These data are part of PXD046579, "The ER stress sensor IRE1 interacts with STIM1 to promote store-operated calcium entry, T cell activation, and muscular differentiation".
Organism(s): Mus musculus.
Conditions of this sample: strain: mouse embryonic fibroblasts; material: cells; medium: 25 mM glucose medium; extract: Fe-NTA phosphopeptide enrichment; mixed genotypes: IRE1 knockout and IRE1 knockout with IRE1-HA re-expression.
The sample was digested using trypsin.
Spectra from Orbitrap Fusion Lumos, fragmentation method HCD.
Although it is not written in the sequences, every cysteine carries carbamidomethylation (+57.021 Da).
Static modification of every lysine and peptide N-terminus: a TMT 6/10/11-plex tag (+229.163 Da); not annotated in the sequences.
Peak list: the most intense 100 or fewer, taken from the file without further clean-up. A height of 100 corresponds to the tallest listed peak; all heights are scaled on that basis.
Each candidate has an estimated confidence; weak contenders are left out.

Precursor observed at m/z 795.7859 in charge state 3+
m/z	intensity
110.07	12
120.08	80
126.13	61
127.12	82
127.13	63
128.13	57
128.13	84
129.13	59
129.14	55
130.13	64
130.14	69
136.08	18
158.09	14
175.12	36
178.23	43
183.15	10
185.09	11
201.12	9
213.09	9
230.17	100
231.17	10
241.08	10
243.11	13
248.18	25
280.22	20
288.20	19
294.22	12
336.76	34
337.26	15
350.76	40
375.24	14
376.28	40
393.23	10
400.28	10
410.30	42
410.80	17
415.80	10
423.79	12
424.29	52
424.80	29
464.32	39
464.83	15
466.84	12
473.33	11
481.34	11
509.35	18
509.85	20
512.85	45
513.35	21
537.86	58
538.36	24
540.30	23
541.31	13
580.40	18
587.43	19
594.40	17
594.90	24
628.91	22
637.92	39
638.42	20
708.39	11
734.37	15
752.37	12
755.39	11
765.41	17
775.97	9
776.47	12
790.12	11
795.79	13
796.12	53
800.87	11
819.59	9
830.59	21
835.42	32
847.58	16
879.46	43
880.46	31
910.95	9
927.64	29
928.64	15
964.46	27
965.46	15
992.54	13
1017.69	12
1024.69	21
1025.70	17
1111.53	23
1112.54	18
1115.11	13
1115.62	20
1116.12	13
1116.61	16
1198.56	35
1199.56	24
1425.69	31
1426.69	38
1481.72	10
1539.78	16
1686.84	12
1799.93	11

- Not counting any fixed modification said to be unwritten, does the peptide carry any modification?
  No modifications to list.

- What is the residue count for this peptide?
  Peptide length = 17 residues.

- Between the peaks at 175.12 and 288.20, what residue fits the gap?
  A residue mass of 113.08, that of leucine or isoleucine (L/I), matches the observed gap of 113.08.

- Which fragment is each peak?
  120.08 -> Imm-F, 126.13 -> reporter, 127.12 -> reporter, 127.13 -> reporter, 128.13 -> reporter, 128.13 -> reporter, 129.13 -> reporter, 129.14 -> reporter, 130.13 -> reporter, 130.14 -> reporter, 158.09 -> y_1-NH3, 175.12 -> y_1, 230.17 -> whole tag, 231.17 -> whole tag 13C, 288.20 -> y_2, 294.22 -> b_1²⁺, 350.76 -> b_2²⁺, 375.24 -> y_3, 424.29 -> b_3²⁺, 424.80 -> b_3²⁺ 13C, 509.35 -> b_5²⁺, 509.85 -> b_5²⁺ 13C, 537.86 -> b_6²⁺, 538.36 -> b_6²⁺ 13C, 587.43 -> b_1, 594.40 -> b_7²⁺, 594.90 -> b_7²⁺ 13C, 628.91 -> b_8-H2O²⁺, 637.92 -> b_8²⁺, 638.42 -> b_8²⁺ 13C, 734.37 -> y_6, 775.97 -> b_10²⁺, 776.47 -> b_10²⁺ 13C, 790.12 -> prec-NH3³⁺, 795.79 -> prec³⁺, 819.59 -> a_3, 835.42 -> y_7, 847.58 -> b_3, 964.46 -> y_8, 965.46 -> y_8 13C, 1017.69 -> b_5, 1111.53 -> y_9, 1112.54 -> y_9 13C, 1198.56 -> y_10, 1199.56 -> y_10 13C, 1425.69 -> y_13, 1426.69 -> y_13 13C

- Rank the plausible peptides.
  KLFIGGLSFETTEESLR (prob. 99%)

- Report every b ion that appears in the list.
  b1, b2, b3, b5, b6, b7, b8 and b10.

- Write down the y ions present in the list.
  y1, y2, y3, y6, y7, y8, y9, y10 and y13.